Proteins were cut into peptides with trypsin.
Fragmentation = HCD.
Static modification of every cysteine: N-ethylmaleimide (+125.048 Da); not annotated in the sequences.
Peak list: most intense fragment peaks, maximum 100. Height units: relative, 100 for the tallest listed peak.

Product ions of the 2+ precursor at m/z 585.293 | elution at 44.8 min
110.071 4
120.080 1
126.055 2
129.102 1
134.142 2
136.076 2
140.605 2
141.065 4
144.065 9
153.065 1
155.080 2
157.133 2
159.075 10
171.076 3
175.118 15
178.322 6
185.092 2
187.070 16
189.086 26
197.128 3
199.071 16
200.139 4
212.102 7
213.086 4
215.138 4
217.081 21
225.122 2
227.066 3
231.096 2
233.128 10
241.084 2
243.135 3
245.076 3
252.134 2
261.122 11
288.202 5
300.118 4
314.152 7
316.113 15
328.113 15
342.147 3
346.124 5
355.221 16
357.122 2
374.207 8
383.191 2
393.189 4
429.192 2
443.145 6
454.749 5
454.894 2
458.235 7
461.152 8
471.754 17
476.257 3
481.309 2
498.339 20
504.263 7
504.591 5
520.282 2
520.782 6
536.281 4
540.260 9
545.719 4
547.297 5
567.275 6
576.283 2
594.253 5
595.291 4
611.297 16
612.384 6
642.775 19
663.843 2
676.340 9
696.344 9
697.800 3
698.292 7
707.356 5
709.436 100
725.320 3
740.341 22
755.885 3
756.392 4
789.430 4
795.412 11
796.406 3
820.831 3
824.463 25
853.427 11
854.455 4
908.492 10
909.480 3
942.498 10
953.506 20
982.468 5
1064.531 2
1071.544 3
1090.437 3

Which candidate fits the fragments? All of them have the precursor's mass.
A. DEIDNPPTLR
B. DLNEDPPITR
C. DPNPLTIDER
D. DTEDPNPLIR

D; DTEDPNPLIR.

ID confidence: 99%
Explained peaks:
- y1, 175.118
- y2, 288.202
- y4, 498.339
- y5, 612.384
- y6, 709.436
- y6++, 355.221
- y7, 824.463
- y8, 953.506
- b2, 217.081
- b3, 346.124
- b4, 461.152
- y4-NH3, 481.309
- b2-H2O, 199.071
- b3-H2O, 328.113
- b4-H2O, 443.145
- a2, 189.086
- precursor-H2O++, 576.283
- DP-CO internal, 185.092
- PN internal, 212.102
- DP internal, 213.086
- ED-H2O internal, 227.066
- TE internal, 231.096
- ED internal, 245.076